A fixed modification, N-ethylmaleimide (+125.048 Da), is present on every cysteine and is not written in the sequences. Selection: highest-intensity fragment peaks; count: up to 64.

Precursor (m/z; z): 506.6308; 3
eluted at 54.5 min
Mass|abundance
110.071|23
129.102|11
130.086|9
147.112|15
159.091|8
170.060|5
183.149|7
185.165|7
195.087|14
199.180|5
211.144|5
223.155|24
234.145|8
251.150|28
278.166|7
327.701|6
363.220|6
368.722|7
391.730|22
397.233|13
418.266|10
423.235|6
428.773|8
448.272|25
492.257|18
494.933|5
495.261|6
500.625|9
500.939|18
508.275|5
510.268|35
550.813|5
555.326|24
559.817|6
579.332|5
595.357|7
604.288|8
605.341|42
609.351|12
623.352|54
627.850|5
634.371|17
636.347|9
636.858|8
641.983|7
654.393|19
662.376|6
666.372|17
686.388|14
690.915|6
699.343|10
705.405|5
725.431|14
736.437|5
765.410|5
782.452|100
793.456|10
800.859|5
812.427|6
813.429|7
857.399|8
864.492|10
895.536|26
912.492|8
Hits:
- HITASILGAVHTAVK	almost certain, 99%
Chemical formula: C68H116N20O19
Precursor error: -1.3 ppm
Matched intensity: 74%
Cleavages seen: 12 of 14
Precursor neutral mass: 1516.871 Da
Matched peaks: 782.452 [y8], 623.352 [b6], 605.341 [b6-18], 510.268 [b5], 251.150 [b2], 895.536 [y9], 448.272 [y9^2], 555.326 [y5], 223.155 [a2], 110.071 [imm(H)], 391.730 [y8^2], 654.393 [y6], 492.257 [b5-18], 634.371 [y13^2], 147.112 [y1], 725.431 [y7], 686.388 [b14^2], 397.233 [b8^2], 129.102 [y1-18], 864.492 [b9], 793.456 [b8], 418.266 [y4], 500.625 [precursor-18^3], 130.086 [y1-17], 636.858 [b13^2], 595.357 [a6], 278.166 [y5^2], 368.722 [b7^2], 363.220 [y7^2], 327.701 [y6^2], 423.235 [b4], 690.915 [y14^2], 736.437 [b7], 627.850 [b13-18^2], 550.813 [b11^2]

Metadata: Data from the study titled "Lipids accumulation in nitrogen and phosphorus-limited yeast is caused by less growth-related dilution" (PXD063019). The study covers Yarrowia lipolytica and Rhodotorula toruloides. Sample conditions: strain: IFO0880; material: cells; method: label-free data-dependent acquisition, Orbitrap Fusion Lumos. The digesting enzyme was trypsin. The method of fragmentation was HCD.